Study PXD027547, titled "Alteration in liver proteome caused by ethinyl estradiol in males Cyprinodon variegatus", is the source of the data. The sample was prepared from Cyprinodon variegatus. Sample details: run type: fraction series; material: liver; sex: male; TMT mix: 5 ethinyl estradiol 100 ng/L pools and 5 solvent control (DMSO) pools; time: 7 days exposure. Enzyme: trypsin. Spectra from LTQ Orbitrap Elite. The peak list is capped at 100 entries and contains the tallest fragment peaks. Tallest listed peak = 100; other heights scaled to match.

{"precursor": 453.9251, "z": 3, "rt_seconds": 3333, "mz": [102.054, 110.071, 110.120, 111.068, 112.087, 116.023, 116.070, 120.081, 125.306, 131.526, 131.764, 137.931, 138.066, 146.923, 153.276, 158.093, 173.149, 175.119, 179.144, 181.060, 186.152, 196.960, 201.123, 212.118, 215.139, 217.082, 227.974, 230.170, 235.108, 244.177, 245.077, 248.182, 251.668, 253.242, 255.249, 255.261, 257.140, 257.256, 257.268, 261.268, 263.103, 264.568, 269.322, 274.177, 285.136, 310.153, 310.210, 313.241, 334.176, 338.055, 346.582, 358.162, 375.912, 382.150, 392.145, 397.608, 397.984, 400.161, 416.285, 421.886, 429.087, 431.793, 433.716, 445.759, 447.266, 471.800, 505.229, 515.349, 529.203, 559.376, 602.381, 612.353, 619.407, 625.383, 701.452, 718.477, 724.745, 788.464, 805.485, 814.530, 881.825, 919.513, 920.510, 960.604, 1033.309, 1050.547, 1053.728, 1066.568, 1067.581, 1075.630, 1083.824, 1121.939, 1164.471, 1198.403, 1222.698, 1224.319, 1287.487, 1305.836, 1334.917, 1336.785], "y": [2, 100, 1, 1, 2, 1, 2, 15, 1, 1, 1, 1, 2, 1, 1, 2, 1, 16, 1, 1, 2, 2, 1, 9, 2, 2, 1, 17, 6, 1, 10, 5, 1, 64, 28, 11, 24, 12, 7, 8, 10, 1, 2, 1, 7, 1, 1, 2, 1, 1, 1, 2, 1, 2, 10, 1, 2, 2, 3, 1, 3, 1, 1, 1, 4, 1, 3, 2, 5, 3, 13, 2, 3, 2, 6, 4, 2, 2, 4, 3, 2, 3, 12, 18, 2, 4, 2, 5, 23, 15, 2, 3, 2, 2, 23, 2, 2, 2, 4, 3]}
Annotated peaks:
102.054	immonium E
110.071	immonium H
112.087	immonium R-NH3
120.081	immonium F
158.093	y(1)-NH3
175.119	y(1)
217.082	internal DE-CO
230.170	intact tag
235.108	internal FD-CO
245.077	internal DE
257.140	a(2)
263.103	internal FD
285.136	b(2)
310.210	y(3)++
358.162	internal DEL
382.150	b(3)-H2O
392.145	internal FDE
400.161	b(3)
416.285	y(5)++
471.800	y(6)-H2O++
505.229	internal FDEL
515.349	y(2)-NH3
529.203	b(4)
602.381	y(3)-NH3
619.407	y(3)
701.452	y(4)-NH3
718.477	y(4)
814.530	y(5)-NH3
960.604	y(6)
1075.630	y(7)
1222.698	y(8)
Plausible peptides:
1. HFDELVSK(tmt)R (confidence 99%)
PTMs: a TMT 6/10/11-plex tag on K8
Calculated mass: 1358.7509 Da
Precursor error: +1.9 ppm
Share of listed intensity explained: 53%
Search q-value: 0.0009
Neutral mass: 1358.753 Da
Order not shown by the fragments: S7-K8